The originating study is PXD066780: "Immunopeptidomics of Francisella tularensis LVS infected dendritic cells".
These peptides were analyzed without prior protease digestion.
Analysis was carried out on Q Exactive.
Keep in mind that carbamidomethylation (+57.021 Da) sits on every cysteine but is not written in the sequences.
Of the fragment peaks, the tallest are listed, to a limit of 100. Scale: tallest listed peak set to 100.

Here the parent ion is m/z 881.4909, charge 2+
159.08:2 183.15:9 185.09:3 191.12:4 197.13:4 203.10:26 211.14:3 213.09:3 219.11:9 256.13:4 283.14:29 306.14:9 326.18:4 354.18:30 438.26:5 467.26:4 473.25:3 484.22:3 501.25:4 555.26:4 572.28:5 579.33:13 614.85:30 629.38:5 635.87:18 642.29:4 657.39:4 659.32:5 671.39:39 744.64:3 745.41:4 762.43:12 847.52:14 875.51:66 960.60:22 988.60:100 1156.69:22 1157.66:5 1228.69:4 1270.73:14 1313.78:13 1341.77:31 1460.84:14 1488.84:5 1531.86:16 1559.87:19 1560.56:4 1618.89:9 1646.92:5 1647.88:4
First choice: IPVYRFVLPANAFASP
Match confidence: 0.99
Mods: none | Calculated monoisotopic mass: 1760.9614 Da | Mass error: +3.3 ppm | Explained intensity: 81% | Bonds covered: 10 of 15 | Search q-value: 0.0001 | Protein's organism: Mus musculus | Residues whose order the peaks leave open: I1-P2, V3-R5, F6-V7, P9-A10
Peak annotations: 159.08 int. AS | 183.15 a2 | 185.09 y2-H2O | 191.12 int. AF-CO | 197.13 int. PV | 203.10 y2 | 211.14 b2 | 219.11 int. AF | 256.13 y3-H2O | 283.14 int. PAN | 306.14 int. FAS | 354.18 int. PANA | 501.25 int. PANAF | 572.28 int. PANAFA | 629.38 b5 | 635.87 b11++ | 659.32 y7-H2O | 671.39 b12++ | 762.43 int. PVYRFV | 847.52 a7 | 875.51 b7 | 960.60 a8 | 988.60 b8 | 1156.69 b10 | 1270.73 b11 | 1313.78 a12 | 1341.77 b12 | 1460.84 a13 | 1488.84 b13 | 1559.87 b14 | 1646.92 b15